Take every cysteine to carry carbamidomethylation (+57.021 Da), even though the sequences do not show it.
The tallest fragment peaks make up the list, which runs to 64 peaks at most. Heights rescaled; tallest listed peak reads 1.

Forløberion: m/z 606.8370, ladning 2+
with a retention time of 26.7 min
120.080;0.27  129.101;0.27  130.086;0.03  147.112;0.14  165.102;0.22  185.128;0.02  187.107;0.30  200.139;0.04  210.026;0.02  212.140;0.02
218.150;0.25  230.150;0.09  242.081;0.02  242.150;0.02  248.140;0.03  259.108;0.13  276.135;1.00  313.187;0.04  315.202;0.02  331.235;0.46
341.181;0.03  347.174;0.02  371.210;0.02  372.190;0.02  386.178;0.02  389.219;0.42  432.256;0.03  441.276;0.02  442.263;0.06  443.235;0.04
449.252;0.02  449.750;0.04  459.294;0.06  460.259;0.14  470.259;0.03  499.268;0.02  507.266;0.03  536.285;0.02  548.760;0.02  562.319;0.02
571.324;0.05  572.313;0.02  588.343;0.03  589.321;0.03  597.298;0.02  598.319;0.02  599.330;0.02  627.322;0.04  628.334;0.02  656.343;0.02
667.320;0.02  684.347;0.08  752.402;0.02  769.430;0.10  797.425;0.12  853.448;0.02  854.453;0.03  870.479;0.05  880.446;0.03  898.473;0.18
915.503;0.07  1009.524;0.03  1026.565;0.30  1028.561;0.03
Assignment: RDNIQGITKPA
Probability correct: 0.99
Molecular formula: C51H89N17O17
Calculated mass: 1211.6622 Da
Precursor error: -2.3 ppm
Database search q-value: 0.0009
Species: Homo sapiens
Fragment annotation:
ion	m/z
y2	187.107
y3	315.202
b3	386.178
b8++	449.750
b4	499.268
b10++	562.319
precursor-NH3++	598.319
a5	599.330
b5	627.322
a6	656.343
b6-NH3	667.320
b6	684.347
a7	769.430
b7	797.425
a8	870.479
b8	898.473
b9-NH3	1009.524
b9	1026.565

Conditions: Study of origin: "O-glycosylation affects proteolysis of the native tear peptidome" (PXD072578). Organism: Homo sapiens. Tear proteins reduced (DTT) and alkylated (IAA), passed through 10 kDa filter; filtrate peptides desalted on Strata-X SPE; nanoLC on Ultimate3000 with Orbitrap Eclipse, HCD-product-dependent ETD/EThcD; Byonic search. Which protease was used? None; the peptides were measured undigested. Measured on Orbitrap Eclipse (HCD).